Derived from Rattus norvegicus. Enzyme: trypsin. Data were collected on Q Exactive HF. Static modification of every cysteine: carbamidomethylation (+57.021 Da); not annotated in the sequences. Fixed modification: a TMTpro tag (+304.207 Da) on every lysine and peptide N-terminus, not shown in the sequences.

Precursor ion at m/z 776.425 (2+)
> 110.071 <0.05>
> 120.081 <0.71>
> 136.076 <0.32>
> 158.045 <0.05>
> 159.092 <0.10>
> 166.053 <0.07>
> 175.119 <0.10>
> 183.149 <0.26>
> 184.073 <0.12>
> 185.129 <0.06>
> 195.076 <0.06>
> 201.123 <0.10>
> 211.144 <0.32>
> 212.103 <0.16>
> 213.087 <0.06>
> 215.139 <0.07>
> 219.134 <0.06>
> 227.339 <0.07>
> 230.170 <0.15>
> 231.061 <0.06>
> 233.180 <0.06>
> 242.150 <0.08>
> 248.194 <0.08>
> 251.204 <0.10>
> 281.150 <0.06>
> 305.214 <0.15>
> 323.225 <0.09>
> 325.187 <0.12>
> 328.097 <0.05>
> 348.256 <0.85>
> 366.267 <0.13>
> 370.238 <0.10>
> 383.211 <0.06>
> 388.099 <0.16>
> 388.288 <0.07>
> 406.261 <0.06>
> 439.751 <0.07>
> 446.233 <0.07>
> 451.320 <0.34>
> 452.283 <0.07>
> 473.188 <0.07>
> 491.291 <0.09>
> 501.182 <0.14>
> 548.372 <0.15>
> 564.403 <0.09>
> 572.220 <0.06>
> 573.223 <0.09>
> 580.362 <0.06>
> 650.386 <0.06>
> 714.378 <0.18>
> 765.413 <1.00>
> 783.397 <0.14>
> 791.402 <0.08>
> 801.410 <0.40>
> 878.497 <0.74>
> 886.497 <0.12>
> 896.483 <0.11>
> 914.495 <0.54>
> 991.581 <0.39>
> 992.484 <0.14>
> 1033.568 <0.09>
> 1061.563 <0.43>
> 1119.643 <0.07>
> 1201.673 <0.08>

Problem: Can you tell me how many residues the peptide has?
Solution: 10 residues.

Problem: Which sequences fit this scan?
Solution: FFDSLFPLVY
Est. probability: 99%

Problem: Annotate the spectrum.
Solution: 120.081 -> immonium F, 136.076 -> immonium Y, 281.150 -> y(2), 305.214 -> cleaved tag, 452.283 -> b(1), 491.291 -> y(4), 714.378 -> b(3), 783.397 -> b(4)-H2O, 801.410 -> b(4), 886.497 -> a(5), 896.483 -> b(5)-H2O, 914.495 -> b(5), 1033.568 -> a(6), 1061.563 -> b(6)

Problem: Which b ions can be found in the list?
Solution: b1, b3, b4, b5 and b6.

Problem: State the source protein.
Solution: Glypican 5 (Gpc5, A0ABK0LRH5), residues 239 to 248.